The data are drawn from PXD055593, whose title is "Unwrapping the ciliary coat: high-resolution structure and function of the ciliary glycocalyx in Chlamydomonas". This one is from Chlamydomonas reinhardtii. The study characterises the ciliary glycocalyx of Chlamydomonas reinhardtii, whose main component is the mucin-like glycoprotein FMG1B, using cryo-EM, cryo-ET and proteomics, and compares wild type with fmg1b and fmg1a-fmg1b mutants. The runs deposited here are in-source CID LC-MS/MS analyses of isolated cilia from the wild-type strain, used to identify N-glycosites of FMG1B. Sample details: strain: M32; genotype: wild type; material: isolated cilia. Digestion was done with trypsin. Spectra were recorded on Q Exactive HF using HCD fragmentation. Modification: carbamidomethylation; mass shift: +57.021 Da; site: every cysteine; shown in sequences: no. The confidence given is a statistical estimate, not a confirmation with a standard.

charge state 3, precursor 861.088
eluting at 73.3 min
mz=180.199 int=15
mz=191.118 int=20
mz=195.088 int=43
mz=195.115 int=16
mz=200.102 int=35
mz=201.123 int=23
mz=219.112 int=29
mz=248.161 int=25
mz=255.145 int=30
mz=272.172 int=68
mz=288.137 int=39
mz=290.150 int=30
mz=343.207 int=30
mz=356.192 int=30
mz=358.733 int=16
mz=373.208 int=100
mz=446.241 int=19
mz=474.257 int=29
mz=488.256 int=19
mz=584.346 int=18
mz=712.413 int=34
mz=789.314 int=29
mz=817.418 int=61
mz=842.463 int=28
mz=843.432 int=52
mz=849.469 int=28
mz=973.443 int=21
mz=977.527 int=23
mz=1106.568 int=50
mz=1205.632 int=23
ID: HGQSYSELAGSSTAVEQHQQLAPR
Reliability: 90%
Runners-up: nothing close
Modified residues: none | Formula: C108H169N35O39 | Bonds covered: 11 of 23 | Protein match: Uncharacterized protein (CHLRE_09g409600v5, A0A2K3DFJ1) | Position in protein: 12-35 | Precursor neutral mass: 2580.242 Da | Order not shown by the fragments: H1-G2, Q3-E7, L8-A9, G10-A14, Q20-L21, P23-R24
Fragment annotation: {"195.088": "b2", "255.145": "y2-NH3", "272.172": "y2", "343.207": "y3", "584.346": "y5", "712.413": "y6", "789.314": "b7", "849.469": "y7", "973.443": "b9", "977.527": "y8", "1106.568": "y9", "1205.632": "y10"}